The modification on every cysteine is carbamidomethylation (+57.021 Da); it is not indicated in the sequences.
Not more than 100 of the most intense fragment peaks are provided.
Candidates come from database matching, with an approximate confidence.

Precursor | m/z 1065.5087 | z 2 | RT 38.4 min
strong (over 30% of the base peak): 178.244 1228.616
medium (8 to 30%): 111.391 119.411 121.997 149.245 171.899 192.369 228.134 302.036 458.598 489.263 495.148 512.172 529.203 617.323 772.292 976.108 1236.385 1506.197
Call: NDNNALM(ox)IPQDATVQVQDK
Confidence: 0.60
Measured neutral mass: 2129.003 Da
Interpreted peaks: 228.134 int VQ, 489.263 y4+, 512.172 b5-NH3+, 529.203 b5+, 617.323 y5+, 772.292 b7-NH3+, 1228.616 y11+

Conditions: Species sampled: Prevotella intermedia ATCC 25611 = DSM 20706. Conditions of this sample: strain: ATCC 25611; medium: brain-heart infusion and tryptic soy broth with hemin, vitamin K and cysteine; time: 24 h growth. Digested with trypsin. Data acquired on Orbitrap Fusion Lumos.